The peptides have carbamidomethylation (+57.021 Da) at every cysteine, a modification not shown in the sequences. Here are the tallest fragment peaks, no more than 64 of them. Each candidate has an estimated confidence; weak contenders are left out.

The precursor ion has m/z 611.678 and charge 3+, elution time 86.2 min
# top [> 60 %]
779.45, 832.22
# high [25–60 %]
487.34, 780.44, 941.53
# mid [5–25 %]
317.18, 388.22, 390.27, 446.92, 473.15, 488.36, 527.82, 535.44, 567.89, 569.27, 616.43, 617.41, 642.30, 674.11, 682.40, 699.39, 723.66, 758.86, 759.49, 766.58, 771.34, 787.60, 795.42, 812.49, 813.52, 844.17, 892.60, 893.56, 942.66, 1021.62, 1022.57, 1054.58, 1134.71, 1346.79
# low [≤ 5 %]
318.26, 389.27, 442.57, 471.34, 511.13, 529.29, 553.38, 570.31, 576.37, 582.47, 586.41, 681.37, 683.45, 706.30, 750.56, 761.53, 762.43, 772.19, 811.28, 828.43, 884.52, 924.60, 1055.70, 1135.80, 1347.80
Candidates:
#1 GLMGNIIIELYEVAGIK (prob. 0.99)
Chemical formula: C84H141N19O24S
Monoisotopic mass: 1832.0118 Da
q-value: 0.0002
Species: Mus musculus
Peak assignments: 317.18 [y3], 388.22 [y4], 389.27 [y4 13C], 390.27 [y7++], 446.92 [y8++], 471.34 [b9++], 473.15 [b5], 487.34 [y5], 488.36 [y5 13C], 527.82 [b10++], 567.89 [y10++], 569.27 [b6-NH3], 570.31 [b6-NH3 13C], 586.41 [b6], 616.43 [y6], 617.41 [y6 13C], 674.11 [b12++], 682.40 [b7-NH3], 683.45 [b7-NH3 13C], 699.39 [b7], 723.66 [b13++], 758.86 [b14++], 761.53 [y7-H2O], 762.43 [y7-NH3], 766.58 [y14++], 779.45 [y7], 780.44 [y7 13C], 787.60 [b15++], 795.42 [b8-NH3], 812.49 [b8], 813.52 [b8 13C], 832.22 [y15++], 844.17 [b16++], 892.60 [y8], 893.56 [y8 13C], 941.53 [b9], 942.66 [b9 13C], 1021.62 [y9], 1022.57 [y9 13C], 1054.58 [b10], 1055.70 [b10 13C], 1134.71 [y10], 1135.80 [y10 13C], 1346.79 [b12], 1347.80 [b12 13C]

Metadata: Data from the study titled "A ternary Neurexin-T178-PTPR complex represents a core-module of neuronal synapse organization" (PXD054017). The study covers Mus musculus and Rattus norvegicus. Sample details: material: brain membrane fraction; treatment: affinity purification with anti-NRX1-3; method: Orbitrap Elite, CID top10. The digest was prepared with trypsin. Fragmentation mode: CID. Fragment masses are of low resolution, good to about 0.5 m/z.